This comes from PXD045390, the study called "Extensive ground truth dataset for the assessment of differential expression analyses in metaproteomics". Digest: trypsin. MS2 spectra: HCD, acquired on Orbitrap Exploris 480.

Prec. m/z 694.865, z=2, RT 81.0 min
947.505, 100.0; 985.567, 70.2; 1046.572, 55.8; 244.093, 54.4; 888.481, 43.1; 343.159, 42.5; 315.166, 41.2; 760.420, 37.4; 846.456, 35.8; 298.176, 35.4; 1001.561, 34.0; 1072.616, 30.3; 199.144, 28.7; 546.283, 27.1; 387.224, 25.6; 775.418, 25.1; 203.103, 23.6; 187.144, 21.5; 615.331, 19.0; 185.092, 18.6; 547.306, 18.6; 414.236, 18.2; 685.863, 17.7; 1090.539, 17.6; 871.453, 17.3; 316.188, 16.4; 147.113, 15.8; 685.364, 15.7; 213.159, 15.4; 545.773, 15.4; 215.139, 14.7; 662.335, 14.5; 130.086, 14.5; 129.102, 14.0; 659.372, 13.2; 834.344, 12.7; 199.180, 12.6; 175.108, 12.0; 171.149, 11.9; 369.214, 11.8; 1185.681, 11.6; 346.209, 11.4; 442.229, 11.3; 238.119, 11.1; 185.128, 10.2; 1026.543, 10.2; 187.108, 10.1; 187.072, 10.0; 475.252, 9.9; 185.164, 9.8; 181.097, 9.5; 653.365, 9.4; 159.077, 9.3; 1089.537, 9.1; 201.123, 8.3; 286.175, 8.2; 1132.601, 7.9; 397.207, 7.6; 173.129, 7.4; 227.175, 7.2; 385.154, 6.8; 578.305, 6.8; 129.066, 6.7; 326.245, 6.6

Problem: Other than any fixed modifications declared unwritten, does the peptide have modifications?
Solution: Yes, namely deamidation on N9.

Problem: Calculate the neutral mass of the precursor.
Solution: (m/z − 1.00728) × 2 = 1387.715 Da.

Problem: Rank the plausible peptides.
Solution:
1. AGDVVTALN[+0.9840]GETIK	99%

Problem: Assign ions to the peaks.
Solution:
147.113: y1
547.306: y5
662.335: y6
775.418: y7
846.456: y8
947.505: y9
1046.572: y10
129.066: b2
244.093: b3
343.159: b4
442.229: b5
129.102: y1-18
130.086: y1-17
315.166: a4
414.236: a5
685.863: prec-18(2+)
286.175: int(TAL)

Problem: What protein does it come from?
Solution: Probable periplasmic serine endoprotease DegP-like (degP1, Q1MJC5, Rhizobium johnstonii), residues 365 to 378 (other genes whose proteins hold it: 14).